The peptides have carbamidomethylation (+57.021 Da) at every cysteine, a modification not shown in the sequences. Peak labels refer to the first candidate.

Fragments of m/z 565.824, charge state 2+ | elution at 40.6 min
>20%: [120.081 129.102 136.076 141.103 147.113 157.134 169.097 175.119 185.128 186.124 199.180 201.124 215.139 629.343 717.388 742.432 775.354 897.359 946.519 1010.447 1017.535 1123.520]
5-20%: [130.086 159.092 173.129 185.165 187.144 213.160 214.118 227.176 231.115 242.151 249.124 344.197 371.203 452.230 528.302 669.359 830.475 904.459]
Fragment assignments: {"147.113": "y1 +K", "528.302": "y4 +HLM", "629.343": "y5 +T", "742.432": "y6 +I", "946.519": "y8 +GF", "185.128": "b2 +IA", "242.151": "b3 +G", "129.102": "y1-18", "130.086": "y1-17", "371.203": "b4-18", "157.134": "a2", "120.081": "F immonium"}
Top hit: IAGFITHLMK
How sure: firm
PTMs: none; Chemical formula: C53H87N13O12S; Calculated monoisotopic mass: 1129.6318 Da; Explained intensity: 35%; Cleavages seen: 6 of 9; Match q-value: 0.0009; Order taken from the database: I1-A2, H7-M9

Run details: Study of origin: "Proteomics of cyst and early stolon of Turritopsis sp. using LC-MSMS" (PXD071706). Conditions of this sample: organism: Turritopsis sp; material: cyst; treatment: mechanical injury. The digesting enzyme was trypsin. Instrument: LTQ Orbitrap (fragmentation by HCD).